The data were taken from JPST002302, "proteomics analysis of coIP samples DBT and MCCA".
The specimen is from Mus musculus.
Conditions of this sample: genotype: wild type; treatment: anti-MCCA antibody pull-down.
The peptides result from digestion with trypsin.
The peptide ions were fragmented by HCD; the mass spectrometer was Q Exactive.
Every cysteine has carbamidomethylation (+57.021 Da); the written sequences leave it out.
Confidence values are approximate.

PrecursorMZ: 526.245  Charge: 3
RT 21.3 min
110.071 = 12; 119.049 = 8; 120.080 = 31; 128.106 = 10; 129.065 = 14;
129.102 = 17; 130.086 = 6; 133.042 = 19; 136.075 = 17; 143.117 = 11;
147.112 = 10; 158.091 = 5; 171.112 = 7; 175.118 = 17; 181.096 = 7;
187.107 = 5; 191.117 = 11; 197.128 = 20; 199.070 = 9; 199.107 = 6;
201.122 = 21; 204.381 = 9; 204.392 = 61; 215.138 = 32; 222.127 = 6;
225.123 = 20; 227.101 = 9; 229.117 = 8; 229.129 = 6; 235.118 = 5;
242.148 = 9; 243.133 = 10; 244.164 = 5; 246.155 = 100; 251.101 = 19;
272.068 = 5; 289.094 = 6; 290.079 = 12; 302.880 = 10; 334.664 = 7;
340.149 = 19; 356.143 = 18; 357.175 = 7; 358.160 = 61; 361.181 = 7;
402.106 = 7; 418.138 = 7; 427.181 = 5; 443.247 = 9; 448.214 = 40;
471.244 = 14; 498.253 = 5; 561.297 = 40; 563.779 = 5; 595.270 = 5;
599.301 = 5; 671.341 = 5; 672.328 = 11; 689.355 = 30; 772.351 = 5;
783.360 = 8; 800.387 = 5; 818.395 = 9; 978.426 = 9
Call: (ac)-SLDIQCEQLSDAR
Posterior probability: 99%
Other contenders: none close
Mods: acetylation on the N-terminus | Molecular formula: C63H105N19O26S | Theoretical neutral mass: 1575.7199 Da | Matched intensity: 59% | Bond coverage: 11 of 12 | From protein: Ribonuclease inhibitor (Rnh1, Q91VI7) | Order not fixed by the main ion series: S1-L2
Peak assignments: [(133.042, "Imm-C(cam)"), (158.091, "y1-NH3"), (175.118, "y1"), (181.096, "y3++"), (201.122, "int(LS)"), (215.138, "a2"), (225.123, "b2-H2O"), (229.117, "int(LD)"), (229.129, "y2-NH3"), (242.148, "int(IQ)"), (243.133, "b2"), (246.155, "y2"), (272.068, "int(CE-H2O)"), (289.094, "int(QC)"), (290.079, "int(CE)"), (340.149, "b3-H2O"), (357.175, "int(DIQ)"), (358.160, "b3"), (361.181, "y3"), (418.138, "int(QCE)"), (443.247, "a4"), (448.214, "y4"), (471.244, "b4"), (561.297, "y5"), (599.301, "b5"), (671.341, "y6-H2O"), (672.328, "y6-NH3"), (689.355, "y6"), (800.387, "y7-H2O"), (818.395, "y7"), (978.426, "y8")]